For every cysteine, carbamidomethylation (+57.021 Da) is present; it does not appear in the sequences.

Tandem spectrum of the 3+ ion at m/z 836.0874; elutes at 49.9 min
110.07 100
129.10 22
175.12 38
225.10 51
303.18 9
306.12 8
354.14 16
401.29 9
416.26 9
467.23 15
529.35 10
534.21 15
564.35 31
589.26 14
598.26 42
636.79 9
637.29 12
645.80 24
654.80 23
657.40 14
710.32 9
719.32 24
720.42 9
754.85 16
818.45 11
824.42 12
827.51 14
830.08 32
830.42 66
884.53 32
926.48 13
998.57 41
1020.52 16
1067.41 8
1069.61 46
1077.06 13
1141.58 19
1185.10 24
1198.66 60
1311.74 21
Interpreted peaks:
- H immonium, 110.07
- y1, 175.12
- b2, 225.10
- y2, 303.18
- b3, 354.14
- y3, 416.26
- b4, 467.23
- y4, 529.35
- b9++, 534.21
- b10-H2O++, 589.26
- b10++, 598.26
- b6-H2O, 637.29
- b11-H2O++, 645.80
- b11++, 654.80
- y5, 657.40
- b12-H2O++, 710.32
- b12++, 719.32
- y13++, 720.42
- b13++, 754.85
- y7, 827.51
- prec-H2O+++, 830.08
- prec-NH3+++, 830.42
- y8, 884.53
- y16++, 926.48
- y9, 998.57
- y18++, 1020.52
- y10, 1069.61
- y19++, 1077.06
- y20++, 1141.58
- y21++, 1185.10
- y11, 1198.66
- y12, 1311.74
Match: HSEISTHCDKIEANGGLQLLQR (prob. 99%)
Modifications: only the fixed ones | Molecular formula: C104H172N34O36S | Theoretical neutral mass: 2505.2394 Da | Mass error: +0.4 ppm | Explained intensity: 89% | Precursor neutral mass: 2505.240 Da

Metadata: Taxon: Homo sapiens. For digestion, trypsin was used. Fragmented using HCD.